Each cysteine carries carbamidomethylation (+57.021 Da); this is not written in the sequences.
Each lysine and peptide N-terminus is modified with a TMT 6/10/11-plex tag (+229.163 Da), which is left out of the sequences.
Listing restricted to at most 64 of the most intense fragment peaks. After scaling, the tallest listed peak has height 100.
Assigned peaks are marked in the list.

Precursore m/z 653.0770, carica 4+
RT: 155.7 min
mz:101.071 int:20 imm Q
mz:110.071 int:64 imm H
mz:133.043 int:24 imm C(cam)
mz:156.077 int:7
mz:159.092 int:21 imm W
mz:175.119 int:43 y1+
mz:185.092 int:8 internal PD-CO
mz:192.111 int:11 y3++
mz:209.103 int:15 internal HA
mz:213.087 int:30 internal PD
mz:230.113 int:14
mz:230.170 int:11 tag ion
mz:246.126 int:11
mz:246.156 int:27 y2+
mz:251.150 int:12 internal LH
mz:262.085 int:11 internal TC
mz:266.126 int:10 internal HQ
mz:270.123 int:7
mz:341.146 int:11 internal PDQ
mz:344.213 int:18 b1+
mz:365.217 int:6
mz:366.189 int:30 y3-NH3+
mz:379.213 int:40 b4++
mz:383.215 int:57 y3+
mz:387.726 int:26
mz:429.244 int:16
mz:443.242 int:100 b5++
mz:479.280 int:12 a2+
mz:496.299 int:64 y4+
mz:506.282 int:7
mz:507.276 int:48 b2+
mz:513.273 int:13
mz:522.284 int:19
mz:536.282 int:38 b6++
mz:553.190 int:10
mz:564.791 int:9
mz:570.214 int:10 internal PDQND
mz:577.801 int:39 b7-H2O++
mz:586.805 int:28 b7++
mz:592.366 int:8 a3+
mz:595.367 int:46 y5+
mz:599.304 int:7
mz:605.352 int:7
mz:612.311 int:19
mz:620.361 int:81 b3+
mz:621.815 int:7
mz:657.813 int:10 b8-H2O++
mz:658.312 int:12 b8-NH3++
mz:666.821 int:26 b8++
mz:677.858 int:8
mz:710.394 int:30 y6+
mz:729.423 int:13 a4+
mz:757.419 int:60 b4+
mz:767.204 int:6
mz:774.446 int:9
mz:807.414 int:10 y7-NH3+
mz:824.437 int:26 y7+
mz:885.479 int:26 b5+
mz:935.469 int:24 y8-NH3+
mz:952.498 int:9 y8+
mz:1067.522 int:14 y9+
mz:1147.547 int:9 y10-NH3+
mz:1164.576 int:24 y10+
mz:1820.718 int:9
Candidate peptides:
1. NYLHQWTCLPDQNDVIHAR 99%
Modified residues: only the fixed ones
Molecular formula: C112[13C]4H174N33[15N]O33S
Calculated mass: 2608.2808 Da
Cleavages seen: 18 of 18
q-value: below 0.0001
Species: Mus musculus
Measured neutral mass: 2608.279 Da

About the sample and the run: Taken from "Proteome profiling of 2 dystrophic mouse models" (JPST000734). Sample species: Mus musculus. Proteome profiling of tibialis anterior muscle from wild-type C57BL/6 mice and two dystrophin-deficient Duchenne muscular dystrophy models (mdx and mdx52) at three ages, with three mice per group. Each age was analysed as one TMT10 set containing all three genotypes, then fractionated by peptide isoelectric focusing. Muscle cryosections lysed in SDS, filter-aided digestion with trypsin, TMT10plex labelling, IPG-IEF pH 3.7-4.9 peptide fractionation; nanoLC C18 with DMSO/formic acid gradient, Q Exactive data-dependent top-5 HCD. The sample: strain: C57BL/6 background; material: tibialis anterior muscle; health: mixed: healthy and Duchenne muscular dystrophy models; time: 16 weeks of age; multiplexed genotypes: wild type, mdx, mdx52 (3 mice each). Protease for the digest: trypsin. Recorded with HCD fragmentation (instrument: Q Exactive).